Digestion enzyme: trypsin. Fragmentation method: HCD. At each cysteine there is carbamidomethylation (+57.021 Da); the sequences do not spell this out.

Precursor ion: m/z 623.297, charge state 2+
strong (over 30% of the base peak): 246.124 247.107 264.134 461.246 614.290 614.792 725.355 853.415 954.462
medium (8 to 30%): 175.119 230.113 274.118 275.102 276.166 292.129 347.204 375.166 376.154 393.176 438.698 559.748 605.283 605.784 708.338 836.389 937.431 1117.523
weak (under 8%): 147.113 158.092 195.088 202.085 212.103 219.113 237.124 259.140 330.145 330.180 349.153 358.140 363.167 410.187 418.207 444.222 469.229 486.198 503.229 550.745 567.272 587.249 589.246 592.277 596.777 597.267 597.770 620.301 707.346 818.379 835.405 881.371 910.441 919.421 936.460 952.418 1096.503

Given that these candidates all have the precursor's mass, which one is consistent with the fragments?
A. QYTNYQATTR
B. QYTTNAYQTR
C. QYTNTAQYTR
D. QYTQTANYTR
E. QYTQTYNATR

QYTQTYNATR, labeled E. Matching b and y ions: 7 for A, 7 for B, 7 for C, 8 for D and 10 for E.

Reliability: almost certain
Labelled peaks:
175.119 → y1
276.166 → y2
347.204 → y3
461.246 → y4
725.355 → y6
853.415 → y7
954.462 → y8
1117.523 → y9
292.129 → b2
393.176 → b3
158.092 → y1-NH3
259.140 → y2-NH3
330.180 → y3-NH3
444.222 → y4-NH3
707.346 → y6-H2O
835.405 → y7-H2O
836.389 → y7-NH3
418.207 → y7-H2O++
936.460 → y8-H2O
937.431 → y8-NH3
274.118 → b2-H2O
275.102 → b2-NH3
375.166 → b3-H2O
503.229 → b4-H2O
881.371 → b7-H2O
952.418 → b8-H2O
264.134 → a2
614.290 → precursor-H2O++
212.103 → int TQ-H2O
230.113 → int TQ
349.153 → int YNA
614.792 → precursor-H2O++ isotope